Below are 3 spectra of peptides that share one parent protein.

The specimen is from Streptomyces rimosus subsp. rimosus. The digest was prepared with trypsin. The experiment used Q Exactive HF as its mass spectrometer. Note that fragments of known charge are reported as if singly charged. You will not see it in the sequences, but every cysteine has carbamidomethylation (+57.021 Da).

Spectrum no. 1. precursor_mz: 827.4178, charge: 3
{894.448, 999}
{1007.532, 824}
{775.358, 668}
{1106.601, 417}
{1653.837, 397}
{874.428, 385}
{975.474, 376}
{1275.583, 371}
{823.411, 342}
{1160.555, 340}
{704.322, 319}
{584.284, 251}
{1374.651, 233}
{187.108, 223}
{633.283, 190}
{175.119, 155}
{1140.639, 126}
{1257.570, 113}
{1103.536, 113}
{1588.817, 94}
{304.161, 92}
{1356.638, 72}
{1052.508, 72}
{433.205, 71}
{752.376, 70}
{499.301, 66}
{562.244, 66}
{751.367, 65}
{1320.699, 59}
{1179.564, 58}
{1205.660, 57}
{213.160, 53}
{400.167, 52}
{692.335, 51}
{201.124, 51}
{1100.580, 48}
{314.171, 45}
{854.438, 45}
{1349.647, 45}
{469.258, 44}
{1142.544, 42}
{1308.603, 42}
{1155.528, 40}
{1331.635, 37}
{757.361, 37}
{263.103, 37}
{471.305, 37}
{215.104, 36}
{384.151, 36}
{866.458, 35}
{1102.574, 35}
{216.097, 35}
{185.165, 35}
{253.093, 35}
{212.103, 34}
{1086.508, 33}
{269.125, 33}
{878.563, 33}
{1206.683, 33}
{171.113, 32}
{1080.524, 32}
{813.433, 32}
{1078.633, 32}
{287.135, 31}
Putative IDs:
#1 ALFHDPAAALVVDGQTVAAAEEER	99%
Ion assignments: 171.113 internal VA; 175.119 y1; 185.165 internal LV-CO; 187.108 internal VD-CO; 201.124 internal TV; 213.160 internal LV; 215.104 internal VD; 253.093 internal HD; 287.135 y2-NH3; 304.161 y2; 314.171 internal VVD; 433.205 y3; 469.258 b4; 562.244 y4; 584.284 b5; 633.283 y5; 704.322 y6; 752.376 b7; 775.358 y7; 823.411 b8; 866.458 a9; 874.428 y8; 894.448 b9; 975.474 y9; 1007.532 b10; 1086.508 y10-NH3; 1103.536 y10; 1106.601 b11; 1142.544 y11-H2O; 1160.555 y11; 1205.660 b12; 1257.570 y12-H2O; 1275.583 y12; 1320.699 b13; 1356.638 y13-H2O; 1374.651 y13; 1588.817 b16-H2O

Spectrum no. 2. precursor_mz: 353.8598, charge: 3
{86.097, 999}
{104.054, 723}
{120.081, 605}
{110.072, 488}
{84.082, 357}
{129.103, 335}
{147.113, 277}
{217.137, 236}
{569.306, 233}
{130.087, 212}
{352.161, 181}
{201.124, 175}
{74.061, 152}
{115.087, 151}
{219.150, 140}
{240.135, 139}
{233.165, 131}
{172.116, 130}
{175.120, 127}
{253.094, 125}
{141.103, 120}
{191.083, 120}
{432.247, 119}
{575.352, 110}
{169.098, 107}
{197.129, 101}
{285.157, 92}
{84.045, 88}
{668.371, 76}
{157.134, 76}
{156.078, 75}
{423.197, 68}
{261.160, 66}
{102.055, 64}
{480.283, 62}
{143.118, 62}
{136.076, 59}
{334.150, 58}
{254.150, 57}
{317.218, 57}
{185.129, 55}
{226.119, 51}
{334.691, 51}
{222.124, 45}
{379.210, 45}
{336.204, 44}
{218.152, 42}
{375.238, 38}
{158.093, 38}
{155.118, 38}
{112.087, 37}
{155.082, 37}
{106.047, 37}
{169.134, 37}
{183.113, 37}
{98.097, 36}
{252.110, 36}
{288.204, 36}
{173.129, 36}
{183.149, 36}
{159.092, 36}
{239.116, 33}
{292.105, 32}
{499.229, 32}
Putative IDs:
#1 MLFVHDVAK	99%
Ion assignments: 74.061 y1^2; 84.082 imm(K-NH3); 86.097 imm(L/I); 104.054 imm(M); 110.072 imm(H); 120.081 imm(F); 129.103 y1-H2O; 130.087 y1-NH3; 147.113 y1; 201.124 y2-NH3; 217.137 a2; 218.152 y2; 233.165 internal LF-CO; 253.094 internal HD; 261.160 internal LF; 285.157 y5^2; 317.218 y3; 334.691 y6^2; 352.161 internal VHD; 423.197 internal HDVA; 432.247 y4; 499.229 internal FVHD; 569.306 y5; 668.371 y6

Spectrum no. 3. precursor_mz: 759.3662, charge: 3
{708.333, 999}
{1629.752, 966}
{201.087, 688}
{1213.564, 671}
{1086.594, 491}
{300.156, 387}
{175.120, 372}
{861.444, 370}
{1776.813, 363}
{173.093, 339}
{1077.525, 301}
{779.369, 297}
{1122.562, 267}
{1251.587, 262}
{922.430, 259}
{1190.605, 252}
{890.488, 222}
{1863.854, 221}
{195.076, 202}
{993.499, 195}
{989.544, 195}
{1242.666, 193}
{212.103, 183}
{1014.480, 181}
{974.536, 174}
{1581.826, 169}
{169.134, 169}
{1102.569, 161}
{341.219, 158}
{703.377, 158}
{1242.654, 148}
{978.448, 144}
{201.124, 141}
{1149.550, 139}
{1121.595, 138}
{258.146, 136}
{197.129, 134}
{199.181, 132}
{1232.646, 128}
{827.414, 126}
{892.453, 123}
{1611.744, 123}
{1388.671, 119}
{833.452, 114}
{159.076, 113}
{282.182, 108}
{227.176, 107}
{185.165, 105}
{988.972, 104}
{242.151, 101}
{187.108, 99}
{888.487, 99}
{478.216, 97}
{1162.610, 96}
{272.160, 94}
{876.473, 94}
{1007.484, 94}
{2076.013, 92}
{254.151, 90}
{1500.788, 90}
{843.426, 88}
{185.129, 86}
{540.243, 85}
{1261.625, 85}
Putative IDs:
#1 AEVLSFPSGHEETLAPASYDR	99%
Ion assignments: 159.076 internal AS; 173.093 a2; 175.120 y1; 185.129 internal LA; 201.087 b2; 201.124 internal LS; 272.160 a3; 282.182 internal LAP; 300.156 b3; 540.243 y4; 708.333 y6; 779.369 y7; 892.453 y8; 988.972 y18^2; 993.499 y9; 1251.587 y11; 1611.744 y15-H2O; 1629.752 y15; 1776.813 y16; 1863.854 y17; 2076.013 y19

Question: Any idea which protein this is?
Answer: Decarbamoylnovobiocin carbamoyltransferase (novN, A0ABY3YVV6).

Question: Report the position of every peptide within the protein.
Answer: ALFHDPAAALVVDGQTVAAAEEER (8-31), MLFVHDVAK (448-456), AEVLSFPSGHEETLAPASYDR (556-576).

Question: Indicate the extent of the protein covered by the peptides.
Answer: The coverage comes to 54 of 598 residues, or 9%.